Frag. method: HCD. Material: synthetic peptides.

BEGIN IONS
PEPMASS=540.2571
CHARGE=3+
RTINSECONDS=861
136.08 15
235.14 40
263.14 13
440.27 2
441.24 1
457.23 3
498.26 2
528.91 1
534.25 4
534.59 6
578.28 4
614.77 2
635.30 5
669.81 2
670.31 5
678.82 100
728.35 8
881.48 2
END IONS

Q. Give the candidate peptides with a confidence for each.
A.
1. YVSNC(cam)NPC(cam)AIHRK (confidence 99%)

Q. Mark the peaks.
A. 136.08 -> immonium Y; 235.14 -> a2; 263.14 -> b2; 440.27 -> y3; 441.24 -> y7(2+); 498.26 -> y8(2+); 534.25 -> parent-18(3+); 534.59 -> parent-17(3+); 578.28 -> y9(2+); 635.30 -> y10(2+); 669.81 -> y11-18(2+); 670.31 -> y11-17(2+); 678.82 -> y11(2+); 728.35 -> y12(2+); 881.48 -> y7